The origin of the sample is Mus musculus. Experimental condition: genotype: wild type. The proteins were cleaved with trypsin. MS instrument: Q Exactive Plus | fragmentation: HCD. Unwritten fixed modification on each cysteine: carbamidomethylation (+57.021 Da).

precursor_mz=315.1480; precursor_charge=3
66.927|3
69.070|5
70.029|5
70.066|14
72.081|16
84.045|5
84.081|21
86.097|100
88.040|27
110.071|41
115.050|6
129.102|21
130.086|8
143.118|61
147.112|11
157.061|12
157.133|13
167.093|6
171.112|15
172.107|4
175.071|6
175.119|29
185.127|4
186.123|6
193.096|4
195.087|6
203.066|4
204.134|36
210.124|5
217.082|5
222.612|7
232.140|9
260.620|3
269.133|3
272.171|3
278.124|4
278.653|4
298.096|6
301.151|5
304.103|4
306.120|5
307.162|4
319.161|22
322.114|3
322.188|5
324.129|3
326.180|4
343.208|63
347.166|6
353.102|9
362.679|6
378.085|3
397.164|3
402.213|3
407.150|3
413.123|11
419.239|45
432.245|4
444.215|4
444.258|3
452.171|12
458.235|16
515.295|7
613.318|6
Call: DCHVIDGK (secure, 99%)
PTMs: only the fixed ones
Mass error: -0.8 ppm
Bond coverage: 5 of 7
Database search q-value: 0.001
Taxon: Mus musculus
Residues the ladder does not order: D1-H3
Identified fragments:
72.081	imm(V)
84.081	imm(K-NH3)
86.097	imm(L/I)
88.040	a1
110.071	imm(H)
129.102	y1-H2O
130.086	y1-NH3
147.112	y1
186.123	y2-H2O
204.134	y2
301.151	y3-H2O
319.161	y3
326.180	y6-NH3++
397.164	int CHV
413.123	b3
432.245	y4